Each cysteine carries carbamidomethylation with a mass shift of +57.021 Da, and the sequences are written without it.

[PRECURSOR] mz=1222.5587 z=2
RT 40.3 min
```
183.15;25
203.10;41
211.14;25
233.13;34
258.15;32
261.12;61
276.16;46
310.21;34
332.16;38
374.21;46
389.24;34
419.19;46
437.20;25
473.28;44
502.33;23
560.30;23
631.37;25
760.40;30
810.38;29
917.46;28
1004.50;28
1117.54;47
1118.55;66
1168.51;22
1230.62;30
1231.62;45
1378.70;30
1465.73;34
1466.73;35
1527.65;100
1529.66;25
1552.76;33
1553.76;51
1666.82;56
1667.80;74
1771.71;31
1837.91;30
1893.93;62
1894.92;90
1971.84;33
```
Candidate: YPIVSIEDPFDQDDWENYAK
Assignment confidence: fairly confident
Could also be: -
Mods: none
Elemental formula: C112H154N24O38
Precursor mass error: +7.1 ppm
Intensity explained: 29%
Bond coverage: 7 of 19
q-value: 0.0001
Order taken from the database: Y1-P2, S5-I6, E7-D8, P9-D11, Q12-D14, W15-K20
Peak identities: 1527.65: y12; 261.12: b2; 374.21: b3; 473.28: b4; 310.21: int PIV; 233.13: a2; 1971.84: y16; 1771.71: y14; 810.38: y6; 917.46: b8; 1168.51: y9
Another precursor seems to contribute: TTFSLGGLNSSFINNEEELIEK [z=2] - 203.10: b2; 276.16: y2; 389.24: y3; 437.20: b4; 502.33: y4; 631.37: y5; 1117.54: y9; 1230.62: y10; 1553.76: b15

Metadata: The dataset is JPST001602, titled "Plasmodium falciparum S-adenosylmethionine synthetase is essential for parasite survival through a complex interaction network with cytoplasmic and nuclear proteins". Experimental condition: organism: Plasmodium falciparum; strain: NF54; extract: streptavidin pull-down of biotinylated proteins; method: nanoLC-MS/MS Orbitrap Exploris 480 DDA positive mode. Digestion was done with trypsin. How were the ions fragmented? By HCD.